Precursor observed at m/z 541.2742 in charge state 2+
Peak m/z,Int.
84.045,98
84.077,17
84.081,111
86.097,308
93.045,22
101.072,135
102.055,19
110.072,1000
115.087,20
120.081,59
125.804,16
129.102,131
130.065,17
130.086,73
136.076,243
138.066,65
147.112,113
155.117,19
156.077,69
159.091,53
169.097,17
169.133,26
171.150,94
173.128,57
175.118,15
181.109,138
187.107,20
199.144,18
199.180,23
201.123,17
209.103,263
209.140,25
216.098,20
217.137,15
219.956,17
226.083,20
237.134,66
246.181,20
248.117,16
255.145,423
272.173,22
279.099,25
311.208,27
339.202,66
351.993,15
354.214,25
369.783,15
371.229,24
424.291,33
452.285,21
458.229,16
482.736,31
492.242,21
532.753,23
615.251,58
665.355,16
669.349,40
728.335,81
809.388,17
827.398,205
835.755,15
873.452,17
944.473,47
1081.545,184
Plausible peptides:
* HAGSFDIVHV	0.99
Modifications: none
Molecular formula: C49H72N14O14
Calculated monoisotopic mass: 1080.5352 Da
Precursor error: -1.3 ppm
Share of listed intensity explained: 60%
Taxon: Nematostella vectensis
Precursor neutral mass: 1080.534 Da
Peptide ends: one end was not made by the enzyme
Order not shown by the fragments: G3-D6
Assigned peaks: 255.145 y2, 354.214 y3, 873.452 y8, 944.473 y9, 209.103 b2, 615.251 b6, 728.335 b7, 827.398 b8, 482.736 b9++, 237.134 y2-H2O, 248.117 b3-H2O, 809.388 b8-H2O, 181.109 a2, 532.753 prec-NH3++, 1081.545 prec, 216.098 int(AGS), 86.097 imm. L/I, 110.072 imm. H, 120.081 imm. F

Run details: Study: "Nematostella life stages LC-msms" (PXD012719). The origin of the sample is Nematostella vectensis. Enzymatic digestion was performed using trypsin. The peptides were measured on Q Exactive. Where isotope peaks gave a fragment's charge, it was converted to its singly charged m/z.